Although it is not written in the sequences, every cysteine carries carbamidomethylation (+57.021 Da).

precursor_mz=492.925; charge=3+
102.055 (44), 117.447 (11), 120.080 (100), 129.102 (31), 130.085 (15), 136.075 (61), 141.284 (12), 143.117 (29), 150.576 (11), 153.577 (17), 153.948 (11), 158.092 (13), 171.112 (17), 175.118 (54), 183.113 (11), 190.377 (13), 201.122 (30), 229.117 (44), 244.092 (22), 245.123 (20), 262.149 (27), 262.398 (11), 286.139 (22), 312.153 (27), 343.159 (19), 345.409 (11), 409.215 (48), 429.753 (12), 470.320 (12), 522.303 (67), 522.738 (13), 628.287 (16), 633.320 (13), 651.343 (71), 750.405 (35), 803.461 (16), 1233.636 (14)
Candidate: VAGDVEGVVELFSR
Estimated confidence: 99%
Molecular formula: C65H105N17O22
Theoretical neutral mass: 1475.7620 Da
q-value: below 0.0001
Taxon: Nitrospira moscoviensis
Residues the ladder does not order: V1-A2, G3-D4, V5-G7
Fragment matches: 102.055 immonium E, 120.080 immonium F, 143.117 a2, 158.092 y1-NH3, 171.112 b2, 175.118 y1, 201.122 int VE-CO, 229.117 int VE, 244.092 int AGD, 245.123 y2-NH3, 262.149 y2, 286.139 int VEG, 343.159 b4, 409.215 y3, 522.303 y4, 628.287 b7, 633.320 y5-H2O, 651.343 y5, 750.405 y6

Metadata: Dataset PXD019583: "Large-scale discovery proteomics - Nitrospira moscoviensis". Sample: Nitrospira moscoviensis. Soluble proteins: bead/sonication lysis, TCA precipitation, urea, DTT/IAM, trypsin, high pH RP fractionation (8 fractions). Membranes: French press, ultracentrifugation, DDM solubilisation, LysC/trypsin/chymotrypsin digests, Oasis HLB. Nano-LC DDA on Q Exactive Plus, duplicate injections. Conditions of this sample: run type: fraction series; strain: M-1; genome: NZ_CP011801.1; material: cells; medium: NOB mineral salts medium with nitrite; setting: membrane bioreactor, steady state; extract: soluble protein fraction, high pH reversed-phase fractionated; fraction: high pH fraction 6. Protease: trypsin.